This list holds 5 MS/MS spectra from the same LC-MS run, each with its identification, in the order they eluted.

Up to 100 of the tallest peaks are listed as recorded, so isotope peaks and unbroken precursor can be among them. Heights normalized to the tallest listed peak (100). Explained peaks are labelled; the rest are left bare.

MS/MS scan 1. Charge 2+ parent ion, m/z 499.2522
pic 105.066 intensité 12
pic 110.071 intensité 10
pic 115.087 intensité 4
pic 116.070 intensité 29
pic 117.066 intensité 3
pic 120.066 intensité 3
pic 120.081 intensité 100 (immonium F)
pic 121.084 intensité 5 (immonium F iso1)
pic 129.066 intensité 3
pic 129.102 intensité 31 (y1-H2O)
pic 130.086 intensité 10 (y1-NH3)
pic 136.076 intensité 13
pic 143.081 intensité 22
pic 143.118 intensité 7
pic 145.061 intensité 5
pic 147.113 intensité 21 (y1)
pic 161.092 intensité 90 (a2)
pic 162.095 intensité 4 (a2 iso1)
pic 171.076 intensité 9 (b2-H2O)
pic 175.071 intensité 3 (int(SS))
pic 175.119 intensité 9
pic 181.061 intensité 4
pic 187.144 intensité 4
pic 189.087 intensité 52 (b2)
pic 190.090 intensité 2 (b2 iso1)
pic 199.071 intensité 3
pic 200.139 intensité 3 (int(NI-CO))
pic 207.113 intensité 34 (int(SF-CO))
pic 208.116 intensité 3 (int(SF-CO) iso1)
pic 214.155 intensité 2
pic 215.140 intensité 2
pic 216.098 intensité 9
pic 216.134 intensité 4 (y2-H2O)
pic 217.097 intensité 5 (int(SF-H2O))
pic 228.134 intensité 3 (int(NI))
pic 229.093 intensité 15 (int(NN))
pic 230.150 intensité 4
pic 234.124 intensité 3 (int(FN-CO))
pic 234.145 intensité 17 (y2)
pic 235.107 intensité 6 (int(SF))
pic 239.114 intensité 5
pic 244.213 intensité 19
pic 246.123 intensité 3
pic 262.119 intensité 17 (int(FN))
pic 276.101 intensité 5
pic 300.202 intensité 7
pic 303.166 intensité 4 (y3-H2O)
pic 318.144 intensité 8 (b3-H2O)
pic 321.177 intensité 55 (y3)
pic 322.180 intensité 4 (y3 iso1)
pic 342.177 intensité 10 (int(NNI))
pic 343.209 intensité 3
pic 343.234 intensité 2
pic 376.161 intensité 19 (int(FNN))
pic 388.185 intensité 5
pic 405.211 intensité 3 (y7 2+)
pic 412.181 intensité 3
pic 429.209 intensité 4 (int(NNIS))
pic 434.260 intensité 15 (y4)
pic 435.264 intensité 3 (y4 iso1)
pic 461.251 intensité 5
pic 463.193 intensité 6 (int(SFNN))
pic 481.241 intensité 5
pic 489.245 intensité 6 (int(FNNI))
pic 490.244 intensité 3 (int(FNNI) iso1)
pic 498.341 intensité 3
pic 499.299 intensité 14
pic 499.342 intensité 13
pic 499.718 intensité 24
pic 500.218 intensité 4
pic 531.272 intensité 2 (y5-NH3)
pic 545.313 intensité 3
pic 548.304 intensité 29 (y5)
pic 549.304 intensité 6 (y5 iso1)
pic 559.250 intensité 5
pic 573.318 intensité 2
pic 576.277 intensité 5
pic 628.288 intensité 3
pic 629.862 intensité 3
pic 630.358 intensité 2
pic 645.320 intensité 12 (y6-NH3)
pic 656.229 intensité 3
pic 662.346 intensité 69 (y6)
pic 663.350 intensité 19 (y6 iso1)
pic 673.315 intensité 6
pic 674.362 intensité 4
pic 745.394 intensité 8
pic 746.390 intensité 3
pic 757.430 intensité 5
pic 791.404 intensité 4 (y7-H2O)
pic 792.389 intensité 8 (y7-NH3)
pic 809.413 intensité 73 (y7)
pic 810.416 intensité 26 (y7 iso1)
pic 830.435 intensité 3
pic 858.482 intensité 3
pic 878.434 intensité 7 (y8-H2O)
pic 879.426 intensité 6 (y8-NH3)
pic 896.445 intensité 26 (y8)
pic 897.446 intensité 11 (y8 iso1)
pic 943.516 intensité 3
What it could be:
* TSFNNISSK	secure
Measured neutral mass: 996.490 Da
Order not fixed by the main ion series: none

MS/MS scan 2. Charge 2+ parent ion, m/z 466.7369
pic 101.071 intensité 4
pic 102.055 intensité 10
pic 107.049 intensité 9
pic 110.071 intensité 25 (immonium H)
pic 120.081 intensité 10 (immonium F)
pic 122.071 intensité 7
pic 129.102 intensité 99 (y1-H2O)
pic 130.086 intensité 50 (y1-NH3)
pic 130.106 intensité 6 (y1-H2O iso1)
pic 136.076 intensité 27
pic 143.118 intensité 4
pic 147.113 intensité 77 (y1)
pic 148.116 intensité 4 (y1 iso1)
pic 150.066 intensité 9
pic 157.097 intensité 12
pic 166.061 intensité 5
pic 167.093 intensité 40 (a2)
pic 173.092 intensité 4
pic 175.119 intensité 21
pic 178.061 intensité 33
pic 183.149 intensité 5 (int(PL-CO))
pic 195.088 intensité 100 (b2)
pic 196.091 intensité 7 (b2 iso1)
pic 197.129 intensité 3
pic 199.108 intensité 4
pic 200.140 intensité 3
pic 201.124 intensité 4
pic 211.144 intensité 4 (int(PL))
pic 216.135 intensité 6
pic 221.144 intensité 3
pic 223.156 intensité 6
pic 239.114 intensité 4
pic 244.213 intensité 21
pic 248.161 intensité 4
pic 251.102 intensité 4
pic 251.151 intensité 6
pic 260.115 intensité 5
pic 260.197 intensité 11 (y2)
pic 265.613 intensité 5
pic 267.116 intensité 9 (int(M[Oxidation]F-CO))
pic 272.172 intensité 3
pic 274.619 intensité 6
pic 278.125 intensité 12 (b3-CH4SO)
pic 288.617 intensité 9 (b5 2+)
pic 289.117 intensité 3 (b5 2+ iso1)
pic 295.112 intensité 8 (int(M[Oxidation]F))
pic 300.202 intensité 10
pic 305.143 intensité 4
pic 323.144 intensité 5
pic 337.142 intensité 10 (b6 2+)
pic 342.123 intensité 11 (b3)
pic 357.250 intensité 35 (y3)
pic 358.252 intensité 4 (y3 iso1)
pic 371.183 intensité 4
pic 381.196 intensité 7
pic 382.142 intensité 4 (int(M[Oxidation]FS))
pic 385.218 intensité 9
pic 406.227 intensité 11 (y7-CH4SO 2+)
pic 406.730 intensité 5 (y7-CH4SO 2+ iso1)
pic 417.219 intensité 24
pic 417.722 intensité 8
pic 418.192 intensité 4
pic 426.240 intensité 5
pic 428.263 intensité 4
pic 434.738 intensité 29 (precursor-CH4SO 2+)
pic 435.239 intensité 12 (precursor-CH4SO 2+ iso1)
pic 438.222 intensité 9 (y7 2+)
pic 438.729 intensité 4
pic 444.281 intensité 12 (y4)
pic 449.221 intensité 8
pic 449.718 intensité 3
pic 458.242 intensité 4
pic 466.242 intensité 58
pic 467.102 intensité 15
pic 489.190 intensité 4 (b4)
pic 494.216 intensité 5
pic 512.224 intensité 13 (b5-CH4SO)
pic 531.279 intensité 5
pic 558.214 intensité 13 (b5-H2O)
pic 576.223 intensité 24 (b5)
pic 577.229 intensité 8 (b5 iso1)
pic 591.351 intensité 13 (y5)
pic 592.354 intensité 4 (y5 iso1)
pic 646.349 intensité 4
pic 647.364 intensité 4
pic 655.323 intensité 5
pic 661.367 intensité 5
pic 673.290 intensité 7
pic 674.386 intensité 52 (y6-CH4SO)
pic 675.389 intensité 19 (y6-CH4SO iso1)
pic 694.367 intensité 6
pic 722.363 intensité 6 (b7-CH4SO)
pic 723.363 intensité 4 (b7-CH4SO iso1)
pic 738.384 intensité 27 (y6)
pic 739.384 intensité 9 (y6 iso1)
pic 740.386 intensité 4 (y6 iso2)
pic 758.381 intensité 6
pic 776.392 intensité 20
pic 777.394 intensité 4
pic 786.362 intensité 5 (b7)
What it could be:
* GHM[Oxidation]FSPLK	secure
Measured neutral mass: 931.459 Da
Order not fixed by the main ion series: none

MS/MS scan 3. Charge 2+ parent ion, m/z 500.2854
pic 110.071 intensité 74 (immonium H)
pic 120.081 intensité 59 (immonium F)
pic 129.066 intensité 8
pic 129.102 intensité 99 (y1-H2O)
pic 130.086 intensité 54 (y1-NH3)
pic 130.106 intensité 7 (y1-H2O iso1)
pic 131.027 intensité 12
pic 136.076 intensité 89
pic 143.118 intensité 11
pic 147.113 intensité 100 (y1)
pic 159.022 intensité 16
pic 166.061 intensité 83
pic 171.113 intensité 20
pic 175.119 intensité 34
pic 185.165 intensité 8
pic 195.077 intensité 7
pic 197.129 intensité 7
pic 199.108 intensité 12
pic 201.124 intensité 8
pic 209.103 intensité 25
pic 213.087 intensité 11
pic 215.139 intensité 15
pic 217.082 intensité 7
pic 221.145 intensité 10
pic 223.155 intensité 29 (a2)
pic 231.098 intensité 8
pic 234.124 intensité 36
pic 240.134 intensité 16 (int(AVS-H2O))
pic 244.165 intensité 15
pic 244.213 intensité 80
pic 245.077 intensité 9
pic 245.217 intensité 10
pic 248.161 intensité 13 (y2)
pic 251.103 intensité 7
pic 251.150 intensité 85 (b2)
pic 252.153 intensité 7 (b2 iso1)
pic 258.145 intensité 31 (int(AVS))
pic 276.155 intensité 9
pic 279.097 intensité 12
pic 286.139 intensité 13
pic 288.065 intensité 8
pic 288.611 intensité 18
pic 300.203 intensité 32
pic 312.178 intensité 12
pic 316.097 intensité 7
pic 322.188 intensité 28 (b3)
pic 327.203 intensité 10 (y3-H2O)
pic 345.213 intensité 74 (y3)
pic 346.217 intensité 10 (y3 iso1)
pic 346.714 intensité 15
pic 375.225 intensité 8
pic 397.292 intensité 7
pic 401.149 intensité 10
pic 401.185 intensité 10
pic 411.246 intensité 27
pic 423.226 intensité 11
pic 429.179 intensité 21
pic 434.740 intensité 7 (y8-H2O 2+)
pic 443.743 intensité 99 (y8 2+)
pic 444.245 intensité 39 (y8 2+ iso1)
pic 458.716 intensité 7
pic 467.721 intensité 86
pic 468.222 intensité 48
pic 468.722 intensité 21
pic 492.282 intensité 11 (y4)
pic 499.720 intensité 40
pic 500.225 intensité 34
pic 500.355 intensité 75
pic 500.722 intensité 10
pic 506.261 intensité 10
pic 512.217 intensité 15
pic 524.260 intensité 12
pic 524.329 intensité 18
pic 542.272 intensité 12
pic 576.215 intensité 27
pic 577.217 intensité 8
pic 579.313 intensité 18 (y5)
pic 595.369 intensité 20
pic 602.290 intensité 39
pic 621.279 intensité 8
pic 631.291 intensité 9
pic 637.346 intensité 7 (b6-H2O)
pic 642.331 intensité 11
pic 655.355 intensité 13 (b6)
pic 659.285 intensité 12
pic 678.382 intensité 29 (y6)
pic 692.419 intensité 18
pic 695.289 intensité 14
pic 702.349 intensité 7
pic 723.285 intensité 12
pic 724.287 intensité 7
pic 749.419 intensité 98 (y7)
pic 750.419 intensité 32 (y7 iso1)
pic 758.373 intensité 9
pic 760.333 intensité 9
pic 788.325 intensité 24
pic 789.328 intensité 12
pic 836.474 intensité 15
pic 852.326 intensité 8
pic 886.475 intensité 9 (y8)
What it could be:
* IHAVSFPTK	secure
Source protein: Probable threonine--tRNA ligase, cytoplasmic (EHI_103730, C4LVL5)
Measured neutral mass: 998.556 Da
Order not fixed by the main ion series: none
Probably mixed in: EEYDESGPAIVHR (3+, m/z 501.24): 175.12 y1, 312.18 y2, 411.25 y3, 524.33 y4, 595.37 y5, 692.42 y6, 836.47 y8

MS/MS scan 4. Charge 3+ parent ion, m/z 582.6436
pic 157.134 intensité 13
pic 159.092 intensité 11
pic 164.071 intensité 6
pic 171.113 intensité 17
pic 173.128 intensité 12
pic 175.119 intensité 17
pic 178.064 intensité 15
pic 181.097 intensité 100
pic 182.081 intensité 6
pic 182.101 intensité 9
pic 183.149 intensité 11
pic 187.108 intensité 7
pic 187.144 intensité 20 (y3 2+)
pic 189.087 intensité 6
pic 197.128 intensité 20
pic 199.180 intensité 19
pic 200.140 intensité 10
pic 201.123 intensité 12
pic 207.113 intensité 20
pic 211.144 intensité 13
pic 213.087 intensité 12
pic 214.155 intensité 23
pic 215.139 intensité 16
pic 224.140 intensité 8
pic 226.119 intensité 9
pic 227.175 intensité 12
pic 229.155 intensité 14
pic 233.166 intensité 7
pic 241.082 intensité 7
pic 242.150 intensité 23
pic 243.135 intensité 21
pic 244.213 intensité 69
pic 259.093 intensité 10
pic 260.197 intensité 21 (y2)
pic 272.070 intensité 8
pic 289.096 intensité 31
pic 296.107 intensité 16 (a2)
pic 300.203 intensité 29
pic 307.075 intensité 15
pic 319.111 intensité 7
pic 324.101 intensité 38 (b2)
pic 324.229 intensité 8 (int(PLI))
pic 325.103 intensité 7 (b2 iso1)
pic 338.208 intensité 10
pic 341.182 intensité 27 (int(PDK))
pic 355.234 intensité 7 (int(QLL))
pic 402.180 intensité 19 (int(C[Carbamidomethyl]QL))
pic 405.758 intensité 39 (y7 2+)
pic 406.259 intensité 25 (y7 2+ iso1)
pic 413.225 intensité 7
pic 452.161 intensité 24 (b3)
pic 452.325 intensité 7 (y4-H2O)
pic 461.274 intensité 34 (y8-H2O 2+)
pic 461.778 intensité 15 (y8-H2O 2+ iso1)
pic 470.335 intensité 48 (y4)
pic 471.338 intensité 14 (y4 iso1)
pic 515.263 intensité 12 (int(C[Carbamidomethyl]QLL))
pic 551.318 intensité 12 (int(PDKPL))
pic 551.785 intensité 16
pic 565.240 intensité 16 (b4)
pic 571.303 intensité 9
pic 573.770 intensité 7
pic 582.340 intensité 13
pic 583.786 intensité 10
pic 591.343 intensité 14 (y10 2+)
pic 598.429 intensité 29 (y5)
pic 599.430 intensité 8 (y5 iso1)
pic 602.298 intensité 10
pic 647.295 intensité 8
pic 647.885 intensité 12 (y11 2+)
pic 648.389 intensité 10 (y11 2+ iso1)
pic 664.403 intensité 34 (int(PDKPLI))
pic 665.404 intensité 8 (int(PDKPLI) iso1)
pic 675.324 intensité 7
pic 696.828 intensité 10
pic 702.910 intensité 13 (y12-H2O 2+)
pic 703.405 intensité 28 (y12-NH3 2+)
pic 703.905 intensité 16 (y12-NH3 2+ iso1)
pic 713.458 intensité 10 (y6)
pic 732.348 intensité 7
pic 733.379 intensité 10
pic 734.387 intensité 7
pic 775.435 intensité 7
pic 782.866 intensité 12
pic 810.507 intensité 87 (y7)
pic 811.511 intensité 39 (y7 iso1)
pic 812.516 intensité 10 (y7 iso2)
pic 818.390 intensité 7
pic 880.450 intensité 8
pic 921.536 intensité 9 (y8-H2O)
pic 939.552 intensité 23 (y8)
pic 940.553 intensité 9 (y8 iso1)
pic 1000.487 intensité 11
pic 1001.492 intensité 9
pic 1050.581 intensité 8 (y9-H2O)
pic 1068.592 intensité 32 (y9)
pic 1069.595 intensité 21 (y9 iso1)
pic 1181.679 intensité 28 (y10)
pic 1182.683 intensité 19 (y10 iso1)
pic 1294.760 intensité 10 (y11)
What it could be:
* YC[Carbamidomethyl]QLLEEPDKPLIK	secure
Source protein: Acyl-coA synthetase, putative (EHI_131880, C4M5D7)
Measured neutral mass: 1744.909 Da
Order not fixed by the main ion series: Y1-C2, I13-K14

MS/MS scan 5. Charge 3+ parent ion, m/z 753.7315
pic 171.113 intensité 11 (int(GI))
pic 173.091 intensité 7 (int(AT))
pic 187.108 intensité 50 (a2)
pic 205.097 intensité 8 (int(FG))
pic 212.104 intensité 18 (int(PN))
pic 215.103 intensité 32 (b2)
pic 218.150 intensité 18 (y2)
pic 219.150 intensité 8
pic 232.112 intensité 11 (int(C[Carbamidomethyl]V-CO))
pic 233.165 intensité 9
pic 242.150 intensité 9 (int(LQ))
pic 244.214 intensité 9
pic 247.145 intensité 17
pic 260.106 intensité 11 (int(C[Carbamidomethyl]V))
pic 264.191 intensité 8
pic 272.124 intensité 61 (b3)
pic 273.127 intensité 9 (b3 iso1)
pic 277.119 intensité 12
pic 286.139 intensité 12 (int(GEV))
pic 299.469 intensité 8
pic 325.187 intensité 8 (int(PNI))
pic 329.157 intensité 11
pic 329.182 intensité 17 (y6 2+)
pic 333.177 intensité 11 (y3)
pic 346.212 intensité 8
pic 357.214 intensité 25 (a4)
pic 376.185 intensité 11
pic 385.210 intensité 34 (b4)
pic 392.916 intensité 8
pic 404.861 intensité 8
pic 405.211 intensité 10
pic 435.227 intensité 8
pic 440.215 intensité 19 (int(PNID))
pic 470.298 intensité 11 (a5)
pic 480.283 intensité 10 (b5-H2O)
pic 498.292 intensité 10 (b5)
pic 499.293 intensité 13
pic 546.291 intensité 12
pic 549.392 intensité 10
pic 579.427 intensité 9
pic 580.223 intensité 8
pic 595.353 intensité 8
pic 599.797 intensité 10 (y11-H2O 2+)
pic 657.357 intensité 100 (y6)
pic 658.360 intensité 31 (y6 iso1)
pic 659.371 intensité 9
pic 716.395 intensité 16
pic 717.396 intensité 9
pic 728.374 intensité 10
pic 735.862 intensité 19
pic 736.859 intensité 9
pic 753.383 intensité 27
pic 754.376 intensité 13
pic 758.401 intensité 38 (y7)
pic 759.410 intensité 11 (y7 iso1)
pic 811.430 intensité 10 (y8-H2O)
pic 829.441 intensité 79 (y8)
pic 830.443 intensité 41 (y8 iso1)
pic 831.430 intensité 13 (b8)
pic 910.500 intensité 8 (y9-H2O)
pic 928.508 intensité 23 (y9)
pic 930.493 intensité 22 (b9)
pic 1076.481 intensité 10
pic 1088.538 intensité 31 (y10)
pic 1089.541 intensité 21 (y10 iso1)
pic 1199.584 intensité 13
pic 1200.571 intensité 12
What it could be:
* DVGILFGEVLQC[Carbamidomethyl]VATPNIDAK	secure
Source protein: AP complex subunit beta (EHI_023600, A0A8U0WPZ3)
Measured neutral mass: 2258.173 Da
Order not fixed by the main ion series: D1-V2, F6-E8, L10-Q11, P16-I18, A20-K21

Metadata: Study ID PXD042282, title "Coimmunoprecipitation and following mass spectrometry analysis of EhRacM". Organism(s): Entamoeba histolytica HM-1:IMSS. Conditions of this sample: strain: HM-1:IMSS; material: trophozoites; genotype: HA-EhRacM overexpression; treatment: DSP crosslinking; medium: BIS medium; extract: anti-HA co-immunoprecipitation eluate. The protease used was trypsin. The mass spectrometer used for acquisition was Orbitrap Fusion Lumos.